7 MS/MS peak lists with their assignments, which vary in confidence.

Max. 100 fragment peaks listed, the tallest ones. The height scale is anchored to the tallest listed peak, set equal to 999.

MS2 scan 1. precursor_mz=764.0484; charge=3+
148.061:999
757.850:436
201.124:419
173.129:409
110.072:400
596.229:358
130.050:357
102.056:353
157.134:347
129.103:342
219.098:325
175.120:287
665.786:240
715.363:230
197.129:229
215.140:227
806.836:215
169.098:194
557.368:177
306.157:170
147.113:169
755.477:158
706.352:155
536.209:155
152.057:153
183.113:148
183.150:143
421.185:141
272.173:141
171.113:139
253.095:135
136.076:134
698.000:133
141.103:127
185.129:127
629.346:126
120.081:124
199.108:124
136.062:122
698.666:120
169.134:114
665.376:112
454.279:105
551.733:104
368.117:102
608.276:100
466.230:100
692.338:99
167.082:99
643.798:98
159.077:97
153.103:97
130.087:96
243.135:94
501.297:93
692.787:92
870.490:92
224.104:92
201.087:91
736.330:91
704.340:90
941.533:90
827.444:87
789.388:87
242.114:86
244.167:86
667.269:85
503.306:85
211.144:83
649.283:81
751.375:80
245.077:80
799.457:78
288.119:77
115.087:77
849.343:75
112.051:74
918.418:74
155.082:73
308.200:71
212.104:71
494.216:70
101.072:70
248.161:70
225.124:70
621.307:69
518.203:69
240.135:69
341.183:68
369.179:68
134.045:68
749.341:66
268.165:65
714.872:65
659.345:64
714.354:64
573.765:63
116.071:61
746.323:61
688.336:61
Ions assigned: 147.113 is y1, 248.161 is y2, 557.368 is y5, 755.477 is y7, 243.135 is b2, 129.103 is y1-H2O, 130.087 is y1-NH3, 116.071 is y2-NH3^2, 225.124 is b2-H2O, 102.056 is a1, 215.140 is a2
Possible sequences:
#1 ELEPAVSEPGSVAS[+79.9663]TPTPVITK picked at isotope +1: very weak
#2 ELEPAVSEPGSVAST[+79.9663]PTPVITK picked at isotope +1: very weak

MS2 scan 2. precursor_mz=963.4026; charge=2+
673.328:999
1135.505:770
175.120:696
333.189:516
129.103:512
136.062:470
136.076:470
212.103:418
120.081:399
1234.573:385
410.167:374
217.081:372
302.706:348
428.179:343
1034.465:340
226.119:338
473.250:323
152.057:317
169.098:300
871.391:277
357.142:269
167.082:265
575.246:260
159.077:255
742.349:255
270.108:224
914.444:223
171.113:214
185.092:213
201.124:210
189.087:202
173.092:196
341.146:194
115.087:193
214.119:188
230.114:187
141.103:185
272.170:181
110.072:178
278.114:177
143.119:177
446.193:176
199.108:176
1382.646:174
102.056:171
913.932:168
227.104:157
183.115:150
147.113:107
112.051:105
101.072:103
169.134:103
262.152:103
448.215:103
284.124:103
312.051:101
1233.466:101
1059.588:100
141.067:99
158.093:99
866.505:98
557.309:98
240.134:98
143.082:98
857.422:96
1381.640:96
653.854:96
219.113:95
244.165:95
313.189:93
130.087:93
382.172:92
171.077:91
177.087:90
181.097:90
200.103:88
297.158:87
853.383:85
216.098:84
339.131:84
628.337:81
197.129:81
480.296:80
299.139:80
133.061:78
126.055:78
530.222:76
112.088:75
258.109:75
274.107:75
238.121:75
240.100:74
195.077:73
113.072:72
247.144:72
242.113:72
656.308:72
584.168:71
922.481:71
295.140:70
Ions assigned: 175.120 is y1, 262.152 is y2, 333.189 is y3, 448.215 is y4, 673.328 is y6, 1233.466 is y10, 217.081 is b2, 274.107 is b3, 446.193 is b5, 158.093 is y1-NH3, 656.308 is y6-NH3, 742.349 is y7-H3PO4, 871.391 is y8-H3PO4, 1034.465 is y9-H3PO4, 1135.505 is y10-H3PO4, 1234.573 is y11-H3PO4, 1381.640 is y12-H3PO4, 357.142 is b4-H2O, 428.179 is b5-H2O, 575.246 is b6-H2O, 189.087 is a2, 212.103 is int(GTA-H2O), 230.114 is int(GTA), 341.146 is int(PQD), 101.072 is immonium Q, 102.056 is immonium E, 112.088 is immonium R-NH3, 120.081 is immonium F, 136.076 is immonium Y, 1382.646 is y12-H3PO4 isotope
Possible sequences:
#1 SEGTAFVTYES[+79.9663]PQDASR picked at isotope +1: very strong

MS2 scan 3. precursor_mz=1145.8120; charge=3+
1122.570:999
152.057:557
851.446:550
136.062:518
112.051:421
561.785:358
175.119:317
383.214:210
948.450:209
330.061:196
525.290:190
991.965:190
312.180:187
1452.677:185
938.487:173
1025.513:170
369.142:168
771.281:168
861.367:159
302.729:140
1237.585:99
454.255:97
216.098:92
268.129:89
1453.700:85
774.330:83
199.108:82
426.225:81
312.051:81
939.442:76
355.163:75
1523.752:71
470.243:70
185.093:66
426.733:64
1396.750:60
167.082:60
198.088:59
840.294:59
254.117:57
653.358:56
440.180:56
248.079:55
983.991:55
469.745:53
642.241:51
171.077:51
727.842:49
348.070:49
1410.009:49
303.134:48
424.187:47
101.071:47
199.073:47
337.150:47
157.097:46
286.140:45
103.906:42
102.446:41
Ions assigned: 175.119 is y1, 312.180 is y2, 383.214 is y3, 454.255 is y4, 525.290 is y5, 653.358 is y6, 851.446 is y8, 426.225 is y8^2, 938.487 is y9, 469.745 is y9^2, 1025.513 is y10, 1122.570 is y11, 561.785 is y11^2, 1237.585 is y12, 1452.677 is y15, 948.450 is y20^2, 991.965 is y21^2, 216.098 is b2, 303.134 is b3, 939.442 is y20-H2O^2, 198.088 is b2-H2O, 199.073 is b2-NH3, 101.071 is a1, 157.097 is int(SP-CO), 167.082 is int(SP-H2O), 185.093 is int(SP), 199.108 is int(PT), 268.129 is int(SPT-H2O), 286.140 is int(SPT), 470.243 is y9^2 isotope
Possible sequences:
#1 QSSTAS[+79.9663]DES[+79.9663]VEAVSPTSSAGGTDPSSPTQAAAHR picked at isotope +2: very weak
#2 QSST[+79.9663]ASDES[+79.9663]VEAVSPTSSAGGTDPSSPTQAAAHR picked at isotope +2: very weak
#3 QSS[+79.9663]TASDES[+79.9663]VEAVSPTSSAGGTDPSSPTQAAAHR picked at isotope +2: very weak
#4 QSST[+79.9663]AS[+79.9663]DESVEAVSPTSSAGGTDPSSPTQAAAHR picked at isotope +2: very weak

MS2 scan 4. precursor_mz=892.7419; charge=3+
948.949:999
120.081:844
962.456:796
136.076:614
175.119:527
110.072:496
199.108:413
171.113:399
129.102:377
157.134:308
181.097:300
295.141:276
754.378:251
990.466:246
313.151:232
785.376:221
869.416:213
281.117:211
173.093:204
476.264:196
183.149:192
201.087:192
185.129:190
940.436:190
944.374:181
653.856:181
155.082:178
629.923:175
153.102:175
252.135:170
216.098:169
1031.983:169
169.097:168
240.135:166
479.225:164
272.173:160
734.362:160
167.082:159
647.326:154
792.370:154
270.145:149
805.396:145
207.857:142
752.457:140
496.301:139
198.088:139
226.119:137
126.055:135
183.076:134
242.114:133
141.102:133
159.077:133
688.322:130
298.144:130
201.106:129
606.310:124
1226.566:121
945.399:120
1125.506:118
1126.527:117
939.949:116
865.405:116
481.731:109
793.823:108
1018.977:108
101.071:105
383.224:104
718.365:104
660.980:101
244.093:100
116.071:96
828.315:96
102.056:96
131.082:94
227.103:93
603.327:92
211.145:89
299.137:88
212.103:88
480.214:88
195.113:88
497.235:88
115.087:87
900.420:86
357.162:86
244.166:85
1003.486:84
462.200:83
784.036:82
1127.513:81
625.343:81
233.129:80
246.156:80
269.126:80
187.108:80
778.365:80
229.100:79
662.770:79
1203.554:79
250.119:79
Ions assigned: 175.119 is y1, 246.156 is y2, 496.301 is y4, 625.343 is y5, 754.378 is y6, 869.416 is y7, 785.376 is y14^2, 900.420 is y16^2, 948.949 is y17^2, 185.129 is b2, 939.949 is y17-H2O^2, 940.436 is y17-NH3^2, 990.466 is y18-H3PO4^2, 157.134 is a2, 226.119 is int(GPA), 252.135 is int(APT-H2O), 270.145 is int(APT), 295.141 is int(PTN-H2O), 313.151 is int(PTN), 102.056 is immonium E, 110.072 is immonium H, 120.081 is immonium F
Possible sequences:
#1 IAPTNTT[+79.9663]PTEGRGPAFDDEELHAR picked at isotope +1: strong

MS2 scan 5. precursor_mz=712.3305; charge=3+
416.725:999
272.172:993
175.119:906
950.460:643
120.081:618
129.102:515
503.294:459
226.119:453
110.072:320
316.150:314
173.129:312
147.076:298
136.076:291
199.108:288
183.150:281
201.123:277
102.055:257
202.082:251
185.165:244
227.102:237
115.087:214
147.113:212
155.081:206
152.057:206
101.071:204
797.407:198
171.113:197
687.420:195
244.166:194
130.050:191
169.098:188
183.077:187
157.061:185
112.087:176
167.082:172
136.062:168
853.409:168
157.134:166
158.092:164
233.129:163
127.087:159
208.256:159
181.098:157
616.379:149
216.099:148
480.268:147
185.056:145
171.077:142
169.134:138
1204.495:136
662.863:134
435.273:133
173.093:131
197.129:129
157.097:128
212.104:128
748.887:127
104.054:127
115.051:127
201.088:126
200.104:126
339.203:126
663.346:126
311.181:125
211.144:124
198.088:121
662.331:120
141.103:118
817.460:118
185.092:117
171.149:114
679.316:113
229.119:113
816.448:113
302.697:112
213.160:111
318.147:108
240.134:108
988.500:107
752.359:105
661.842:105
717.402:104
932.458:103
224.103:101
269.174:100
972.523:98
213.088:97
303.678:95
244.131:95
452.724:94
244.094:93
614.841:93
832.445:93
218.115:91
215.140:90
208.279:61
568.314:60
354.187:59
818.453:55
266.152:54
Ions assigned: 175.119 is y1, 435.273 is y3, 752.359 is y6, 853.409 is y7, 950.460 is y8, 158.092 is y1-NH3, 932.458 is y8-H2O, 311.181 is b3-H2O, 101.071 is immonium Q, 112.087 is immonium R-NH3, 120.081 is immonium F
Possible sequences:
#1 RATGTTSQS[+79.9663]TLPTSDDLFR picked at isotope +1: very weak
#2 RATGTTS[+79.9663]QSTLPTSDDLFR picked at isotope +1: very weak
#3 RATGTT[+79.9663]SQSTLPTSDDLFR picked at isotope +1: very weak
#4 RATGT[+79.9663]TSQSTLPTSDDLFR picked at isotope +1: very weak

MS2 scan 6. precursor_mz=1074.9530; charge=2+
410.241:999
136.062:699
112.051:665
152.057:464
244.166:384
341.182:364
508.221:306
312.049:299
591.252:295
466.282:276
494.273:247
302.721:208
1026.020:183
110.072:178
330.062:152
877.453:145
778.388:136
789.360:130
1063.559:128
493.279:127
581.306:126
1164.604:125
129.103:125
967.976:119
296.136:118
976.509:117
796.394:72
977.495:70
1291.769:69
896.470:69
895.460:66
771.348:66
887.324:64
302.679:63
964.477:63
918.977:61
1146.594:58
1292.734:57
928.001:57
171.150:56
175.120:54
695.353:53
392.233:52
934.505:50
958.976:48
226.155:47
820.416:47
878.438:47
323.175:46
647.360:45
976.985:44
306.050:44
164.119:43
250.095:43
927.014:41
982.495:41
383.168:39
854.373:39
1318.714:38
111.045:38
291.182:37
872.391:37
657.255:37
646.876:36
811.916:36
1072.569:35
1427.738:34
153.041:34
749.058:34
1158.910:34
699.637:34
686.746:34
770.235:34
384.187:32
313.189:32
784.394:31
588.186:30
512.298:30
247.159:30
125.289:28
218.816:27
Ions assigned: 244.166 is y2, 508.221 is y4, 887.324 is y7, 494.273 is b5, 581.306 is b6, 695.353 is b7, 796.394 is b8, 895.460 is b9, 982.495 is b10, 129.103 is y1-H2O, 226.155 is y2-H2O, 313.189 is y3-H3PO4, 410.241 is y4-H3PO4, 591.252 is y5-H3PO4, 789.360 is y7-H3PO4, 778.388 is b8-H2O, 877.453 is b9-H2O, 878.438 is b9-NH3, 964.477 is b10-H2O, 1063.559 is b11-H2O, 1164.604 is b12-H3PO4, 171.150 is a2, 296.136 is int(TGH), 383.168 is int(TGHS), 110.072 is immonium H, 896.470 is b9 isotope
Possible sequences:
#1 VVTGHSNTVSVT[+79.9663]PTT[+79.9663]PS[+79.9663]PK: strong
#2 VVTGHSNTVS[+79.9663]VTPTT[+79.9663]PS[+79.9663]PK: very weak

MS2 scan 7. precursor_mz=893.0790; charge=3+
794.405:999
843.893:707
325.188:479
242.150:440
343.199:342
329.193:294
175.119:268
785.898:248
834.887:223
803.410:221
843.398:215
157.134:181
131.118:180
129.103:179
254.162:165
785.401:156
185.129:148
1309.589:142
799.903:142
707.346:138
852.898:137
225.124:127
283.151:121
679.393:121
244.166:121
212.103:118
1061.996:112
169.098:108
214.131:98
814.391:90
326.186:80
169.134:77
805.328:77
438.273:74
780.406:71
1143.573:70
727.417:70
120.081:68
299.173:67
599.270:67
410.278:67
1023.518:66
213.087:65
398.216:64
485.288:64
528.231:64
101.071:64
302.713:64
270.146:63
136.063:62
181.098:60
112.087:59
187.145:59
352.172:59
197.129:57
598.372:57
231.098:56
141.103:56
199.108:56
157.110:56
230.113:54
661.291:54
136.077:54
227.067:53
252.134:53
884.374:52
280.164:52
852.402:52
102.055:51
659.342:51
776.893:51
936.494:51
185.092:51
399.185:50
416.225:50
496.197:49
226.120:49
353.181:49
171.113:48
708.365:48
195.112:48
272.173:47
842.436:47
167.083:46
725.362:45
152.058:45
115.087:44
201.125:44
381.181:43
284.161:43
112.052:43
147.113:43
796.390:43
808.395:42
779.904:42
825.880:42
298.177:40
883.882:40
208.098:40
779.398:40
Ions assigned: 175.119 is y1, 329.193 is y3, 496.197 is y4, 805.328 is y7, 242.150 is b2, 343.199 is b3, 157.110 is y1-H2O, 214.131 is y2-H2O, 398.216 is y4-H3PO4, 707.346 is y7-H3PO4, 808.395 is y8-H3PO4, 1309.589 is y13-H3PO4, 1061.996 is y21-H3PO4^2, 225.124 is b2-NH3, 325.188 is b3-H2O, 438.273 is b4-H2O, 252.134 is int(PAT-H2O), 270.146 is int(PAT), 399.185 is int(PATE), 528.231 is int(PATEE), 599.270 is int(PATEEA), 101.071 is immonium Q, 102.055 is immonium E, 112.087 is immonium R-NH3
Possible sequences:
#1 LQTIPATEEASKPSGMETPPDS[+79.9663]PGR picked at isotope +1: weak
#2 LQTIPATEEASKPSGMET[+79.9663]PPDSPGR picked at isotope +1: weak

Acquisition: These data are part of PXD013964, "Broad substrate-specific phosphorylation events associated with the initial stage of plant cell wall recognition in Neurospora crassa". The sample derives from Neurospora crassa. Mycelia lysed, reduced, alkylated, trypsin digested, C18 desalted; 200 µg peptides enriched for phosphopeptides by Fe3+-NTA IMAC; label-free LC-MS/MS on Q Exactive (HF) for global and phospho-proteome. Digestion of the proteins employed trypsin.